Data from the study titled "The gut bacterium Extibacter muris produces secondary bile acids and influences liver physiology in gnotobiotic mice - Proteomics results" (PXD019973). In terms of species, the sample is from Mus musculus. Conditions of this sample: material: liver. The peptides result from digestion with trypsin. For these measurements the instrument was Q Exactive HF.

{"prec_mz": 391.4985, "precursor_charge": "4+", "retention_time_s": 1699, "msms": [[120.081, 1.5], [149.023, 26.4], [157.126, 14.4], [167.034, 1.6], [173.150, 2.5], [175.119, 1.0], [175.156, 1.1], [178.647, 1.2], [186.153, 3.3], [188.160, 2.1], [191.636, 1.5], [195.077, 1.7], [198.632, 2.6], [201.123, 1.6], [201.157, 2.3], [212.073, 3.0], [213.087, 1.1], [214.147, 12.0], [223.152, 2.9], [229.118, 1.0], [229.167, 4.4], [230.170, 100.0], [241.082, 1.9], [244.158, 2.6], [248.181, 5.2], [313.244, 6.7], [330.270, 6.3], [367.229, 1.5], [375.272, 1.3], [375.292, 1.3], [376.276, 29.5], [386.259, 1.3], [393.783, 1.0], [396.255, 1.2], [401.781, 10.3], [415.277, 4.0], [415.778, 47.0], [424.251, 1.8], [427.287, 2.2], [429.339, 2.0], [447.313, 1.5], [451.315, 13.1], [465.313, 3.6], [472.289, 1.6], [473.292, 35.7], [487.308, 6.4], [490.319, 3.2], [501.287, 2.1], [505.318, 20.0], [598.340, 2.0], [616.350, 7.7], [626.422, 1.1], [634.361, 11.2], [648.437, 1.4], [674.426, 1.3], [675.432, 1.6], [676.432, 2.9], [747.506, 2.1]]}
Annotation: y1 (376.276); y2 (505.318); y3 (634.361); b2 (473.292); b3++ (415.778); b4++ (465.313); y2-H2O (487.308); y2-H2O++ (244.158); y3-H2O (616.350); a1 (330.270); cleaved tag (230.170)
Match: K(tmt)DK(tmt)VEEK(tmt)
Estimated confidence: favoured
Lower-ranked matches: (tmt)-KDK(tmt)VEEK(tmt) (outside chance)
The peaks do not settle the modification site.
Source protein: Parathymosin (Ptms, Q9D0J8)
Location: 21-27
Taxon: Mus musculus
Observed mass: 1561.965 Da